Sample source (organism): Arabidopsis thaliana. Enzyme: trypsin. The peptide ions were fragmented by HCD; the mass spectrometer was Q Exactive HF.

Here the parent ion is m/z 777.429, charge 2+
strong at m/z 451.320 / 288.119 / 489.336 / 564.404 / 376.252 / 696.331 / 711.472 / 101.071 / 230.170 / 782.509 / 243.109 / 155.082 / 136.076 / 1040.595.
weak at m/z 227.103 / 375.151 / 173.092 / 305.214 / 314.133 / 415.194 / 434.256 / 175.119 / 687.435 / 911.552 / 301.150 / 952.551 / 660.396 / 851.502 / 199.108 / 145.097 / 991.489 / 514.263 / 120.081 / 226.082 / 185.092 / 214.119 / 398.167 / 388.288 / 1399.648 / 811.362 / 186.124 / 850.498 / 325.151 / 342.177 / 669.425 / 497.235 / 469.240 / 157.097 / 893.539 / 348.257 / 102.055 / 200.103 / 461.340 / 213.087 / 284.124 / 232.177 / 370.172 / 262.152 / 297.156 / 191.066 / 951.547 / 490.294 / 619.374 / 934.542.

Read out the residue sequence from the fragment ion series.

Precursor at m/z 777.429 and 2+, hence neutral mass 1552.843 Da.

y ladder (C-terminus first), start = water + proton (19.018):
y1 451.320: +432.302 = K(+304.21)
y2 564.404: +113.084 = L/I
y3 711.472: +147.068 = F
y4 782.509: +71.037 = A
y5 911.552: +129.043 = E
y6 1040.595: +129.043 = E
Step from the final y ion to the whole peptide (MH+): 513.26 = a stretch of undetermined residues

With a proton (1.007) as the starting point, the b ladder from the N-terminus reads:
b2 173.092: +172.085 = a gap (could be A + T, in either order)
b3 301.150: +128.058 = Q
b4 415.194: +114.044 = N
b5 514.263: +99.069 = V

Result: <gap 172.085>QNVEEAFLK[TMTpro], incomplete where a mass is shown. Each L may be isoleucine.

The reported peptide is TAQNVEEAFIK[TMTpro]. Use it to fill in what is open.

172.085 Da is TA, whose residues add up to 172.085.
Peptide mass: 1552.842 Da (calculated).

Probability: 99%
Identified fragments: 451.32 y1+ +K[TMTpro] | 564.40 y2+ +I | 711.47 y3+ +F | 782.51 y4+ +A | 911.55 y5+ +E | 1040.60 y6+ +E | 173.09 b2+ +TA | 301.15 b3+ +Q | 415.19 b4+ +N | 514.26 b5+ +V | 893.54 y5-H2O+ | 155.08 b2-H2O+ | 284.12 b3-NH3+ | 398.17 b4-NH3+ | 497.24 b5-NH3+ | 145.10 a2+ | 342.18 internal-QNV | 101.07 imm. Q | 102.06 imm. E | 120.08 imm. F | 305.21 intact tag